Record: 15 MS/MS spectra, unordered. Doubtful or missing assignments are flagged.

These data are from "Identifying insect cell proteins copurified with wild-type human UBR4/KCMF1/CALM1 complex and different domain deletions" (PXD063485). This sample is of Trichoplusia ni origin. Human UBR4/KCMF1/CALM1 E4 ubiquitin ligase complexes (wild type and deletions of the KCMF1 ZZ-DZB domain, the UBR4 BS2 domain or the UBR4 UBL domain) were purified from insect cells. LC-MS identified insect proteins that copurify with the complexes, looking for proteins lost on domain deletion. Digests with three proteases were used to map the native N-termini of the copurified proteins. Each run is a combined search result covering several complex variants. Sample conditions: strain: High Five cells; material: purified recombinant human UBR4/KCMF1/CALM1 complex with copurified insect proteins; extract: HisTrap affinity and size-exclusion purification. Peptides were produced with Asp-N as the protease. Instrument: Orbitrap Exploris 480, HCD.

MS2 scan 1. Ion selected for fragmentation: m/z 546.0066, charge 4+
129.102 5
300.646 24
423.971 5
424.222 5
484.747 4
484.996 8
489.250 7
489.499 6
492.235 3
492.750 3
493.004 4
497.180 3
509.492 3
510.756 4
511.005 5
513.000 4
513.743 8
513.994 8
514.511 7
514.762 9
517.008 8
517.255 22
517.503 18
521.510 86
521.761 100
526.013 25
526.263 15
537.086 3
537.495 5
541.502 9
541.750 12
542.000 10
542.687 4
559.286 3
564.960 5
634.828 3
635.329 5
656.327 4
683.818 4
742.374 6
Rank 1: DRRGDNTPAKAERRS(ph)WGE (tentative, 55%)
Fragment annotation: b5^2+ = 300.646, b9^2+ = 492.235, parent-H3PO4^4+ = 521.510, parent-H3PO4^4+ isotope = 521.761, parent-H2O^4+ = 541.502, parent-NH3^4+ = 541.750, parent-NH3^4+ isotope = 542.000, y11-H3PO4^2+ = 634.828, y11-H3PO4^2+ isotope = 635.329, b12^2+ = 656.327, y11^2+ = 683.818, y13-H3PO4^2+ = 742.374

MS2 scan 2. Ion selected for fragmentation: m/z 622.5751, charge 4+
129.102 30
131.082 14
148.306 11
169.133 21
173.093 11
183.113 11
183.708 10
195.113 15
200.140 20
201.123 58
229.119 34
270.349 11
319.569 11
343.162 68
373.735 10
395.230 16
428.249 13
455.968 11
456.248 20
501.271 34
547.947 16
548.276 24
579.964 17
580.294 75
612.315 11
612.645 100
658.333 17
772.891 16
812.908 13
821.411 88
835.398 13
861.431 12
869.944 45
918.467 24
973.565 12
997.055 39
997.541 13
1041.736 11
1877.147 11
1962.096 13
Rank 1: DLNIPVPPPASAANEPN(deam)AKRQRM (good, 85%)
Bond coverage: 10 of 22
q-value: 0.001
Fragment annotation: internal-PP = 195.113, internal-AK = 200.140, a2 = 201.123, b2 = 229.119, b3 = 343.162, y6^2+ = 395.230, a4 = 428.249, b4 = 456.248, y8^2+ = 501.271, y15^3+ = 547.947, y16^3+ = 580.294, y17^3+ = 612.645, y11^2+ = 658.333, y14^2+ = 772.891, y15-NH3^2+ = 812.908, y15^2+ = 821.411, y16-NH3^2+ = 861.431, y16^2+ = 869.944, y17^2+ = 918.467, b10-NH3 = 997.541

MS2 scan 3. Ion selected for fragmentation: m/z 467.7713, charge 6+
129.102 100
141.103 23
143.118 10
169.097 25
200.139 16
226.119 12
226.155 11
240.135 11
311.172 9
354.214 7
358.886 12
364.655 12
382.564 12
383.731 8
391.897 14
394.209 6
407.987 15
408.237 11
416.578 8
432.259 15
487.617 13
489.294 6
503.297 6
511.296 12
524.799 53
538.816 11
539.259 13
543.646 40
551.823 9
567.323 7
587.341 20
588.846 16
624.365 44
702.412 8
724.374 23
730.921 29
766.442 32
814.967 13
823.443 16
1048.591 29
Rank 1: PPQAKAAAKPAAAPAGGVAKPKVGKSRNY (good, 90%)
Bond coverage: 13 of 28
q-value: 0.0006
Fragment annotation: internal-PA-CO = 141.103, internal-PA = 169.097, internal-AK = 200.139, internal-PQ = 226.119, internal-KP = 226.155, internal-PAA = 240.135, internal-PAAA = 311.172, b13^3+ = 391.897, b4 = 394.209, y11^3+ = 416.578, b9^2+ = 432.259, y14^3+ = 487.617, y15^3+ = 511.296, y9^2+ = 524.799, y4 = 539.259, y16^3+ = 543.646, b12^2+ = 551.823, y17^3+ = 567.323, b13^2+ = 587.341, y10^2+ = 588.846, y11^2+ = 624.365, y13^2+ = 702.412, y6 = 724.374, y14^2+ = 730.921, y15^2+ = 766.442, y16^2+ = 814.967, y7 = 823.443, y9 = 1048.591

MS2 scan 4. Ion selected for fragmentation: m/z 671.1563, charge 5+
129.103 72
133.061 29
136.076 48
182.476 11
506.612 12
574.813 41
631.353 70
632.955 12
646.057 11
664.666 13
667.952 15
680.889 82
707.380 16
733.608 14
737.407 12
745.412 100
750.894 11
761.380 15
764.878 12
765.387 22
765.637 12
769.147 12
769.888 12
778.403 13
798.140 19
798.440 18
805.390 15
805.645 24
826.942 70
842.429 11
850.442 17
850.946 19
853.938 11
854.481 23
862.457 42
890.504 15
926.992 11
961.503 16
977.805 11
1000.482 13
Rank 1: KNPNEGEKFKQISQAYEVLSNPDKRRIY (good, 90%)
Bond coverage: 8 of 27
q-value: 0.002
Fragment annotation: Y immonium = 136.076, y9^2+ = 574.813, y10^2+ = 631.353, b17^3+ = 664.666, y11^2+ = 680.889, b12^2+ = 707.380, y12^2+ = 745.412, b13^2+ = 750.894, y13^2+ = 826.942, b15^2+ = 850.442, b15^2+ isotope = 850.946, y14^2+ = 862.457

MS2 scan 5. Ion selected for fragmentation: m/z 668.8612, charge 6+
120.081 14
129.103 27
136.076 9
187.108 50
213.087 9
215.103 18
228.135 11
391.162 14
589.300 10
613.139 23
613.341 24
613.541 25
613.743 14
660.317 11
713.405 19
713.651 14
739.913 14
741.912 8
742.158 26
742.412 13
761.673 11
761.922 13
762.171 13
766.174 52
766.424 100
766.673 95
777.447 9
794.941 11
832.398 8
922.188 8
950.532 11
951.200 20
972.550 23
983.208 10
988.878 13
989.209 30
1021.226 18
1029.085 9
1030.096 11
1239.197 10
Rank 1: DVINFENLPNSTGKYKQ(deam)ISALLRKVKSEVDRIQDS with an M+2 precursor (speculative, 25%) / DVINFENLPN(deam)STGKYKQISALLRKVKSEVDRIQDS with an M+2 precursor (speculative, 20%) / DVINFENLPNSTGKYKQISALLRKVKSEVDRIQDS with an M+3 precursor (speculative, 5%) / DVINFEN(deam)LPNSTGKYKQISALLRKVKSEVDRIQDS with an M+2 precursor (speculative, 5%)
Fragment annotation under the best match: F immonium = 120.081, Y immonium = 136.076, a2 = 187.108, b2 = 215.103, internal-NFE = 391.162, b5 = 589.300, y17^2+ = 972.550, y26^3+ = 988.878, y26^3+ isotope = 989.209, y27^3+ = 1021.226, y18^2+ = 1029.085, y21^2+ = 1239.197

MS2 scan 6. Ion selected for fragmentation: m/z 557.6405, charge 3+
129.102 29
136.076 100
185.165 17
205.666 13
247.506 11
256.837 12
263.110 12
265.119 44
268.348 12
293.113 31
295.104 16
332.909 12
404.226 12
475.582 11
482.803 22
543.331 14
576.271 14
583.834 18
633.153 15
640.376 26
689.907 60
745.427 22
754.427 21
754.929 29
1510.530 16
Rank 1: YEVLSDKKKREIY (firm, 99%)
Bond coverage: 6 of 12
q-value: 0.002
Fragment annotation: Y immonium = 136.076, a2 = 265.119, b2 = 293.113, y7^2+ = 482.803, y9^2+ = 583.834, y10^2+ = 640.376, y11^2+ = 689.907, b12^2+ = 745.427, y12^2+ = 754.427, y12^2+ isotope = 754.929

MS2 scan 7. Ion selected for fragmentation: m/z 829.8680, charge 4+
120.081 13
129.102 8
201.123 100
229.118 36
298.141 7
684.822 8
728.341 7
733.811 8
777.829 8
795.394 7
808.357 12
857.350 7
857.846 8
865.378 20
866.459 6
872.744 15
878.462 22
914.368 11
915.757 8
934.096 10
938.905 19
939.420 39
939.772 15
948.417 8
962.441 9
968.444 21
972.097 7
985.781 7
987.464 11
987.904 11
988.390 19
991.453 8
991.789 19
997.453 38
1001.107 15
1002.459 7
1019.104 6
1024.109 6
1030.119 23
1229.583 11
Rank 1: DLSSAEERVQNIFNC(cam)SGQESSAGGRRASHS(ph) (speculative, 30%) / DLSSAEERVQNIFNC(cam)SGQESSAGGRRAS(ph)HS (speculative, 25%) / DLSSAEERVQNIFNC(cam)SGQES(ph)SAGGRRASHS (speculative, 15%) / DLSSAEERVQNIFNC(cam)SGQESS(ph)AGGRRASHS (speculative, 15%)
Fragment annotation under the best match: F immonium = 120.081, a2 = 201.123, b2 = 229.118, b3-H2O = 298.141, y14-H3PO4^2+ = 684.822, y15-H3PO4^2+ = 728.341, y14^2+ = 733.811, y16-H3PO4^2+ = 808.357, y16^2+ = 857.350, y16^2+ isotope = 857.846, y17-H3PO4^2+ = 865.378, y17^2+ = 914.368, y18-H3PO4^2+ = 938.905, y25^3+ = 948.417, y26^3+ = 972.097, b9 = 987.464, y18^2+ = 987.904, y27^3+ = 1001.107, y28^3+ = 1030.119, b11 = 1229.583

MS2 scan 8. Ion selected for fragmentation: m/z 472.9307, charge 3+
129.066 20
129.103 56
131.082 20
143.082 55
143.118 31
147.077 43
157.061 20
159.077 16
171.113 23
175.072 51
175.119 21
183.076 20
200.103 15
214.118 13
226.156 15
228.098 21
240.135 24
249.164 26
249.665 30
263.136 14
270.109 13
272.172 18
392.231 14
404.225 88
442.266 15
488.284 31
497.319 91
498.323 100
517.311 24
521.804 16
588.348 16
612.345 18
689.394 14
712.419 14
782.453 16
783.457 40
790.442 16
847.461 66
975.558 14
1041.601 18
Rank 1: AAAVEKGTTAIGTAR (firm, 99%)
Bond coverage: 10 of 14
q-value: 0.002
Fragment annotation: b2 = 143.082, y1 = 175.119, b3 = 214.118, y4 = 404.225, y10^2+ = 488.284, y5 = 517.311, y6 = 588.348, y7 = 689.394, y8 = 790.442, y9 = 847.461, y10 = 975.558

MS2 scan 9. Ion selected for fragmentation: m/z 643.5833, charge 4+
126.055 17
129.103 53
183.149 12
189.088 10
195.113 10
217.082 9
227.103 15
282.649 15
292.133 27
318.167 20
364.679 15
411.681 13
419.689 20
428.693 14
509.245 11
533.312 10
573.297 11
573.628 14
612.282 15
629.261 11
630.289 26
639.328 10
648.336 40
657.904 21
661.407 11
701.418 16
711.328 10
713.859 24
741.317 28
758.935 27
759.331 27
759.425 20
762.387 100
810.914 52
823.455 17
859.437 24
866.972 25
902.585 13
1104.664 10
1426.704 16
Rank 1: DKHQMAQSEDSPIAMKLKKIC(cam)L (firm, 99%)
Bond coverage: 12 of 21
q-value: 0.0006
Fragment annotation: b2-NH3 = 227.103, y2 = 292.133, b7-NH3^2+ = 411.681, b4 = 509.245, y4 = 533.312, b11^2+ = 629.261, parent-NH3^4+ = 639.328, y11^2+ = 657.904, y5 = 661.407, y12^2+ = 701.418, b6 = 711.328, y13^2+ = 758.935, y14^2+ = 823.455, y15^2+ = 866.972, y7 = 902.585, y9 = 1104.664

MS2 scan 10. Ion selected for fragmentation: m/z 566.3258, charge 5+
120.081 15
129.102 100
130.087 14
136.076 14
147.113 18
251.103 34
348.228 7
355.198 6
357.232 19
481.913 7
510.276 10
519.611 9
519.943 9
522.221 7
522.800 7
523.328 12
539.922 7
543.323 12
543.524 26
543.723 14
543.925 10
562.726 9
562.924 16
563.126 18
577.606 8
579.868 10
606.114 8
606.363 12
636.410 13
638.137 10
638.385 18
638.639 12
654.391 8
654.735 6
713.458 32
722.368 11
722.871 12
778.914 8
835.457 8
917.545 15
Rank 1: DYKDSLKQKAEHLIIKGFPEKIVK (good, 90%)
Bond coverage: 9 of 23
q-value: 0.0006
Fragment annotation: F immonium = 120.081, y1-H2O = 129.102, y1-NH3 = 130.087, Y immonium = 136.076, y1 = 147.113, a2 = 251.103, y6-H2O^2+ = 348.228, internal-PEK = 355.198, y6^2+ = 357.232, b12^3+ = 481.913, b13^3+ = 519.611, b13^3+ isotope = 519.943, b4 = 522.221, y9^2+ = 523.328, y23^5+ = 543.323, y23^5+ isotope = 543.524, y23^5+ 2nd isotope = 543.723, y23^5+ 3rd isotope = 543.925, parent-H2O^5+ = 562.726, parent-NH3^5+ = 562.924, parent-NH3^5+ isotope = 563.126, y10^2+ = 579.868, y11^2+ = 636.410, y6 = 713.458, b12^2+ = 722.368, b12^2+ isotope = 722.871, b13^2+ = 778.914, b14^2+ = 835.457, y8 = 917.545

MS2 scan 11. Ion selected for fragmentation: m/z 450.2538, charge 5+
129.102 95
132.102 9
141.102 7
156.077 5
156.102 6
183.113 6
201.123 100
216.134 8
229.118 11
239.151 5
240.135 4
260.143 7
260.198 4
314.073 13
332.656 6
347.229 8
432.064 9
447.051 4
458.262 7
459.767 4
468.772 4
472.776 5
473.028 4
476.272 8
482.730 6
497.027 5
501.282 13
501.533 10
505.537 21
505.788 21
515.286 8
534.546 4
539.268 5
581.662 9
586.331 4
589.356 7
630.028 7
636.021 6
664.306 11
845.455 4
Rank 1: DIMKQKSELKQSNKLESKL (good, 90%)
Bond coverage: 8 of 18
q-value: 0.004
Fragment annotation: y1 = 132.102, a2 = 201.123, b2 = 229.118, y2 = 260.198, y3 = 347.229, y4-H2O = 458.262, y8^2+ = 459.767, y4 = 476.272, y9-NH3^2+ = 515.286, y5 = 589.356, y16^3+ = 630.028

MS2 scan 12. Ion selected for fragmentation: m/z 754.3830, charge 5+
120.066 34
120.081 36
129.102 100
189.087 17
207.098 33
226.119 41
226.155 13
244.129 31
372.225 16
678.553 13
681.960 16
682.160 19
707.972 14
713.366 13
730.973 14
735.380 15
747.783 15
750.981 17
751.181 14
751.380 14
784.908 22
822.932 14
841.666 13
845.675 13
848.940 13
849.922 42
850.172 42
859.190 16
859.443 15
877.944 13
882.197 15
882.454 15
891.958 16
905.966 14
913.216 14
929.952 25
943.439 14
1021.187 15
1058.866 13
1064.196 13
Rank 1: DKKPEEDTPKSITVQNVNKYGNNSRKSQVFEST (good, 90%)
Bond coverage: 10 of 32
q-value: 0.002
Fragment annotation: y1 = 120.066, F immonium = 120.081, y2-H2O = 189.087, y2 = 207.098, b2-H2O = 226.119, b2 = 244.129, b3 = 372.225, b13^2+ = 735.380, parent-NH3^5+ = 750.981, parent-NH3^5+ isotope = 751.181, parent-NH3^5+ 2nd isotope = 751.380, b14^2+ = 784.908, b15^2+ = 848.940, b16^2+ = 905.966, y16^2+ = 929.952, b8 = 943.439

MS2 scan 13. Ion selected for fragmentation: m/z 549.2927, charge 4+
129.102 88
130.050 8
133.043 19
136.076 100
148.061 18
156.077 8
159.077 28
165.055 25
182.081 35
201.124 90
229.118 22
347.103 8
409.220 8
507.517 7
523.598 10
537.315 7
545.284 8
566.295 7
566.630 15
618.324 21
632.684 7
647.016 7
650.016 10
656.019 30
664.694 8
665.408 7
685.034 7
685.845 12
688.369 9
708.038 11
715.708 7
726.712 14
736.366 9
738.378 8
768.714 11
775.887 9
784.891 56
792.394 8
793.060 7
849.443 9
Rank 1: DILGVKPTC(cam)TSDELKKAYR (firm, 99%)
Bond coverage: 9 of 18
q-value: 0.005
Fragment annotation: C(cam) immonium = 133.043, Y immonium = 136.076, a2 = 201.124, b2 = 229.118, y3 = 409.220, y13^3+ = 523.598, y4 = 537.315, y14^3+ = 566.295, y16^3+ = 618.324, y17^3+ = 656.019, y5 = 665.408, y11^2+ = 685.845, y12^2+ = 736.366, y13-H2O^2+ = 775.887, y13^2+ = 784.891

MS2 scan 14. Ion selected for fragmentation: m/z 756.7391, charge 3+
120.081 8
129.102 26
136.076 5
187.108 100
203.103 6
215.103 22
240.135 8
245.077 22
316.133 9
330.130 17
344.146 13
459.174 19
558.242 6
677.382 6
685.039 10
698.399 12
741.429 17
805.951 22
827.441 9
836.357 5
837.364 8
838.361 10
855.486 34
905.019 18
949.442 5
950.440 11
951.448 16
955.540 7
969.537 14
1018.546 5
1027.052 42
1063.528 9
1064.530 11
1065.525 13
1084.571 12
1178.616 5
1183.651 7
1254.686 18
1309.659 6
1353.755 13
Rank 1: DVDEVVEKVAVEKEKRTFF with an M+1 precursor (firm, 99%)
Bond coverage: 12 of 18
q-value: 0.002
Fragment annotation: F immonium = 120.081, a2 = 187.108, b2 = 215.103, internal-DE = 245.077, b3 = 330.130, internal-VDE = 344.146, b4 = 459.174, b5 = 558.242, y11^2+ = 677.382, y17^3+ = 685.039, y5 = 698.399, y12^2+ = 741.429, y13^2+ = 805.951, y6 = 827.441, y14^2+ = 855.486, y15^2+ = 905.019, y7 = 955.540, y16^2+ = 969.537, y17-NH3^2+ = 1018.546, y17^2+ = 1027.052, y9 = 1183.651, y10 = 1254.686, y11 = 1353.755

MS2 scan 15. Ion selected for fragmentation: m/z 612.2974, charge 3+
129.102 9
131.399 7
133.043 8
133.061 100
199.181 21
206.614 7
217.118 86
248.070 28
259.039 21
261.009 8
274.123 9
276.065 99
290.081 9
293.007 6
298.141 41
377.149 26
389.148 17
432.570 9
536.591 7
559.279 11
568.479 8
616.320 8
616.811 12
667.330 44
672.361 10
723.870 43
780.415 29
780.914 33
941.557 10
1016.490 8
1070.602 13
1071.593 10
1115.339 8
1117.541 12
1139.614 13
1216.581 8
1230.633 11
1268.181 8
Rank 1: DC(cam)IITALRSGNKEC(cam)PT (good, 90%)
Bond coverage: 6 of 15
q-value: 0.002
Fragment annotation: C(cam) immonium = 133.043, y2 = 217.118, a2 = 248.070, internal-C(cam)I = 274.123, b2 = 276.065, internal-EC(cam) = 290.081, y3 = 377.149, b3 = 389.148, y11^2+ = 616.811, y12^2+ = 667.330, y13^2+ = 723.870, y14^2+ = 780.415, y14^2+ isotope = 780.914